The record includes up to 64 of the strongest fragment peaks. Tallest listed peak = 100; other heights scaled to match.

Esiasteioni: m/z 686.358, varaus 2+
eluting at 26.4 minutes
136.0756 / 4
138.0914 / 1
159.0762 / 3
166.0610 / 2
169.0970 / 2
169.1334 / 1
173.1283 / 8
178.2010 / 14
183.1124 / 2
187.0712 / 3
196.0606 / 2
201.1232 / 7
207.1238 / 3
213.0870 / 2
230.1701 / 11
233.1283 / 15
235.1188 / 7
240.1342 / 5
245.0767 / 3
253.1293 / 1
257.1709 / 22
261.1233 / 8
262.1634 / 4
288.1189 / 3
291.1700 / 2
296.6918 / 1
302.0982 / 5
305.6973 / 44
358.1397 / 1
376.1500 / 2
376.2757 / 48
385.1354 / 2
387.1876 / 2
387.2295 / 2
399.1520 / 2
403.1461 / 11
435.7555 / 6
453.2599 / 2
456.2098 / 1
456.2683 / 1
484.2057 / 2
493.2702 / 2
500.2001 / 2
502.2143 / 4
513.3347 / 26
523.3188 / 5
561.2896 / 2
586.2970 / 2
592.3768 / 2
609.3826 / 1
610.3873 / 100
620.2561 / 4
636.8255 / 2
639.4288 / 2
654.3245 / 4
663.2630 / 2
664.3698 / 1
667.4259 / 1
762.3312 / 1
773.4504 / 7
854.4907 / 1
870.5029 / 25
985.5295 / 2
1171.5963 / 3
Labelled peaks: [(376.2757, "y1 +K[+229.1629]"), (513.3347, "y2 +H"), (610.3873, "y3 +P"), (773.4504, "y4 +Y"), (870.5029, "y5 +P"), (435.7555, "y5(2+)"), (985.5295, "y6 +D"), (493.2702, "y6(2+)"), (1171.5963, "y8 +GE"), (586.2970, "y8(2+)"), (636.8255, "y9(2+) +T"), (201.1232, "b2 +VT"), (387.1876, "b4 +GE"), (502.2143, "b5 +D"), (762.3312, "b7 +PY"), (592.3768, "y3-H2O"), (183.1124, "b2-H2O"), (240.1342, "b3-H2O"), (484.2057, "b5-H2O"), (173.1283, "a2"), (159.0762, "int. TG"), (187.0712, "int. GE"), (207.1238, "int. PH-CO"), (213.0870, "int. DP"), (233.1283, "int. PY-CO"), (235.1188, "int. PH"), (245.0767, "int. ED"), (261.1233, "int. PY"), (288.1189, "int. TGE"), (302.0982, "int. GED"), (376.1500, "int. DPY"), (399.1520, "int. GEDP"), (403.1461, "int. TGED"), (136.0756, "imm Y"), (230.1701, "intact tag")]
Candidate: VTGEDPYPHK[+229.1629]
Confidence: very high
Mods: a TMT 6/10/11-plex tag on K10
Molecular formula: C59[13C]4H95N14[15N]O19
Share of listed intensity explained: 72%
Bond coverage: 8 of 9
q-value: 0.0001
From protein: Lysine--tRNA ligase (Kars1, Q99MN1)
Precursor neutral mass: 1370.701 Da

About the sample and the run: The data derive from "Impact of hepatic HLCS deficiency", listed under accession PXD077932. Taxonomy: Mus musculus. Conditions of this sample: run type: fraction series; material: liver; genotype: Hlcs floxed; time: 24 h fasted; tmt mix: eGFP-injected control and iCre-injected Hlcs liver knockout; fraction: 6. Peptides were produced with trypsin as the protease. How were the spectra acquired? On Orbitrap Fusion Lumos, using HCD.